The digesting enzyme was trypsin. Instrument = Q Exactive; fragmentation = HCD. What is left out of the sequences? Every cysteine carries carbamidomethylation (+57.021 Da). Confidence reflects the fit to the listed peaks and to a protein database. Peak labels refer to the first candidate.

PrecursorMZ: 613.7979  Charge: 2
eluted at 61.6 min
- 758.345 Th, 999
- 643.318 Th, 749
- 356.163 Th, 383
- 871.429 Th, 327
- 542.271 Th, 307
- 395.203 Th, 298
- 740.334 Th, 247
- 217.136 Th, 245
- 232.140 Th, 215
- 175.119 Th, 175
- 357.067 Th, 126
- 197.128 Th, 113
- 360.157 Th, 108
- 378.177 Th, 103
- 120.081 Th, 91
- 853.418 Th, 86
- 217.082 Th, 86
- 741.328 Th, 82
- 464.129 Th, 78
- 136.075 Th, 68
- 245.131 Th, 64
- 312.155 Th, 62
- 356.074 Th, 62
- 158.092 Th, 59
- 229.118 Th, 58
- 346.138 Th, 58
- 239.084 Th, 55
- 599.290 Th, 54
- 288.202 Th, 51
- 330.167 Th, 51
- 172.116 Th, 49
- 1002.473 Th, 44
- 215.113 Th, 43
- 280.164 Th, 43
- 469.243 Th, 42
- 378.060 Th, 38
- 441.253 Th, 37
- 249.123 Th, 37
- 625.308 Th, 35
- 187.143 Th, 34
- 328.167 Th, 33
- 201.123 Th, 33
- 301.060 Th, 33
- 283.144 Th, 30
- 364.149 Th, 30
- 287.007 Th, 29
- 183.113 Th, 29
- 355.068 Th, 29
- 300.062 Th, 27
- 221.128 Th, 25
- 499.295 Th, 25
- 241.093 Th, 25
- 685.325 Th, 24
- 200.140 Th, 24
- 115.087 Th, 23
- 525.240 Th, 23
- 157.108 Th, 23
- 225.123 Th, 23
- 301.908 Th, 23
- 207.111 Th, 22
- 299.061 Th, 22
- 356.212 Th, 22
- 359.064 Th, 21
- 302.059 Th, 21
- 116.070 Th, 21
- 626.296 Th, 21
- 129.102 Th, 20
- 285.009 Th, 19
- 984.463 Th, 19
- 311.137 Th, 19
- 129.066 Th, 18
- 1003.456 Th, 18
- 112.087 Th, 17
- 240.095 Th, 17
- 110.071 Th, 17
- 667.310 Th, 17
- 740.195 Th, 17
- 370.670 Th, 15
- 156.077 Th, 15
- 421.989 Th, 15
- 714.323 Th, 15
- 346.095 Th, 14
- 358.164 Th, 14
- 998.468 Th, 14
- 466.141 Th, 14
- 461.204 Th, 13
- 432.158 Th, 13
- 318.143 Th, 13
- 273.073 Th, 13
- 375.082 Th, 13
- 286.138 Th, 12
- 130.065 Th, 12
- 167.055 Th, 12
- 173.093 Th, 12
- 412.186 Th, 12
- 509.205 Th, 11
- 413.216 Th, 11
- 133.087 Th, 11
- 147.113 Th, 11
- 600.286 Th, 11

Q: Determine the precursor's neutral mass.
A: 1225.581 Da, the result of (m/z minus 1.00728) times 2.

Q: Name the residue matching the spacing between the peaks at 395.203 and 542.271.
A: The separation is 147.068, consistent with phenylalanine (F) at residue mass 147.068.

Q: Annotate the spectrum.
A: y1 175.12 | y2 232.14 | y3 395.20 | y4 542.27 | y5 643.32 | y6 758.35 | y7 871.43 | y8 1002.47 | b2 225.12 | b3 356.16 | b4 469.24 | b6 685.33 | y1-H2O 157.11 | y1-NH3 158.09 | y2-NH3 215.11 | y3-NH3 378.18 | y4-NH3 525.24 | y5-H2O 625.31 | y5-NH3 626.30 | y6-H2O 740.33 | y6-H2O++ 370.67 | y7-H2O 853.42 | y8-H2O 984.46 | b2-H2O 207.11 | b6-H2O 667.31 | a2 197.13 | a3 328.17 | a4 441.25 | internal LD-CO 201.12 | internal DT 217.08 | internal IM-CO 217.14 | internal TF-CO 221.13 | internal LD 229.12 | internal IM 245.13 | internal TF 249.12 | internal FY-CO 283.14 | internal FY 311.14 | internal LDT-H2O 312.16 | internal LDT 330.17 | internal DTF-H2O 346.14 | internal MLD 360.16 | internal DTF 364.15 | internal TFY 412.19 | internal MLDT 461.20 | R-NH3 immonium 112.09 | F immonium 120.08 | Y immonium 136.08

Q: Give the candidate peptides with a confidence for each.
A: (pyro)-QIMLDTFYGR
Match confidence: 0.99

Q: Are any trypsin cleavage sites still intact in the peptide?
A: No, none.